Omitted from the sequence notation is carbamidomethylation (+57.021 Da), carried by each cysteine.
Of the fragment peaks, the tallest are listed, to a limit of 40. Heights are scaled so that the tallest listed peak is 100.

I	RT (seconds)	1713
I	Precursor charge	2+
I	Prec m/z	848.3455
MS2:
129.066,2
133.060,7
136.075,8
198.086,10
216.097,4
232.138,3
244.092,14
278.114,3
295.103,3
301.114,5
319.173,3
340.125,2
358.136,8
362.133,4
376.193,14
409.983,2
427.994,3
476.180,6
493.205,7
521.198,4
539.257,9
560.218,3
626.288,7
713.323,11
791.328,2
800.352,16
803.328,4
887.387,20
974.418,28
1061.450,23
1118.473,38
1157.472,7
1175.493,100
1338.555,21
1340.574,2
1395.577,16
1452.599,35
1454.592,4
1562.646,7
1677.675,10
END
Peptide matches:
* NEEMEVMEVEDEGR: uncertain
Annotated peaks: 1175.493 y10-NH3; 1452.599 y12; 244.092 b2; 216.097 a2; 232.138 y2; 791.328 y13²⁺

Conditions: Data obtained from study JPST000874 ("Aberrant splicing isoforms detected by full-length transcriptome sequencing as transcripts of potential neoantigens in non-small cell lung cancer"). This one is from Homo sapiens. Full-length cDNA long-read sequencing of lung adenocarcinoma cell lines was used to catalogue aberrant splicing isoforms and potential neoantigens. Shotgun proteomics of 11 non-small cell lung cancer cell lines, searched against cell-line-specific isoform databases, validated translation of isoform-specific peptides. The sample: material: cultured cells; health: non-small cell lung cancer; strain: VMRC-LCD; extract: tryptic peptides, SCX-StageTip fractionated. Proteolysis: trypsin. The experiment used Orbitrap Fusion Lumos as its mass spectrometer.